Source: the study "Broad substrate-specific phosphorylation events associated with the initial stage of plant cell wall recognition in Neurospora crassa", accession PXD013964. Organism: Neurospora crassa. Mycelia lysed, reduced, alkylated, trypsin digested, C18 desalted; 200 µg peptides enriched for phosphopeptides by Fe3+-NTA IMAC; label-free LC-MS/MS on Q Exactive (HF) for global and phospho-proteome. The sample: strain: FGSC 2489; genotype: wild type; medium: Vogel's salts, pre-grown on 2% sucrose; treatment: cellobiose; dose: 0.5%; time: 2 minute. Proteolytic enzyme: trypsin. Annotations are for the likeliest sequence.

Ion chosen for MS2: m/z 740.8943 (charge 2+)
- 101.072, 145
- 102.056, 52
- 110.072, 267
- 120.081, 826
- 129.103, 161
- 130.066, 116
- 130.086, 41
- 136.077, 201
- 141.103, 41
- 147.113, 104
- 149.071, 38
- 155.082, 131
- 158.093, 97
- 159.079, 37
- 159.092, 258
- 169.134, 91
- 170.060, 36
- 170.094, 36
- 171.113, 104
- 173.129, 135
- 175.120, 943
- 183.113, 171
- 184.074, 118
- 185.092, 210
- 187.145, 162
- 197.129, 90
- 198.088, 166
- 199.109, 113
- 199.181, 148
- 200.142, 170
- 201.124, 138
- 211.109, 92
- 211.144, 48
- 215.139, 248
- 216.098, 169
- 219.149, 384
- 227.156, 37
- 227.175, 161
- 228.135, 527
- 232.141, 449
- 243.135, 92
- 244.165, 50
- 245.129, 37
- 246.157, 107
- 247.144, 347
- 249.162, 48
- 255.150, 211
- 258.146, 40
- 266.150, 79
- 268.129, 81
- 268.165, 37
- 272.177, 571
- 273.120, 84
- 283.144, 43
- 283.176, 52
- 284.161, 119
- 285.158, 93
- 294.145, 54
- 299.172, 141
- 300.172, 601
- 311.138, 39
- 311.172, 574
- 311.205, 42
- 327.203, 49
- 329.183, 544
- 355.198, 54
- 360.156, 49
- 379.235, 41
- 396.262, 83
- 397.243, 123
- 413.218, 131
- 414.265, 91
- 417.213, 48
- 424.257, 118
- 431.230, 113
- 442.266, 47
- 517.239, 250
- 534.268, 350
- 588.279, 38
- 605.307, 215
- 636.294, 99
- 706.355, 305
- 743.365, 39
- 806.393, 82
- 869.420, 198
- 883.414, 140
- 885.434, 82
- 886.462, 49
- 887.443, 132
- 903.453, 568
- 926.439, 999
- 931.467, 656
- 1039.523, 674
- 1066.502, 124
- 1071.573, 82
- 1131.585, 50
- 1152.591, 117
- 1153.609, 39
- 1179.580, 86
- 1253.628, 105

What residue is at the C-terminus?
Residue: arginine (R).

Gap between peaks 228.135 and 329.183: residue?
The spacing comes out at 101.048. That corresponds to threonine (T), residue mass 101.048.

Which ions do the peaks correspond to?
y1 (175.120), y4 (534.268), y5 (605.307), y6 (706.355), y7 (869.420), y8 (926.439), y9 (1039.523), b2 (228.135), b3 (329.183), b4 (442.266), y1-NH3 (158.093), y2-NH3 (273.120), y4-NH3 (517.239), y5-NH3 (588.279), b2-NH3 (211.109), b3-H2O (311.172), b4-H2O (424.257), a2 (200.142), internal-LG (171.113), internal-TL-CO (187.145), internal-TL-H2O (197.129), internal-NT-H2O (198.088), internal-LL-CO (199.181), internal-TL (215.139), internal-NT (216.098), internal-LL (227.175), internal-PF (245.129), internal-PFD (360.156), internal-TAPF (417.213), F immonium (120.081), Y immonium (136.077)

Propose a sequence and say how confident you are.
LNTLLGYTAPFDR
Match probability: 99%

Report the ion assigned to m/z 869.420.
Peak at m/z 869.420, assigned y7: the last 7 residues (YTAPFDR), charge 1+.

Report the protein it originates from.
Holocytochrome c-type synthase (NCU08138, Q7S3Z2), residues 246 to 258.

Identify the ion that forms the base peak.
The annotation at m/z 926.439 is y8, which stands for the last 8 residues (GYTAPFDR), charge 1+.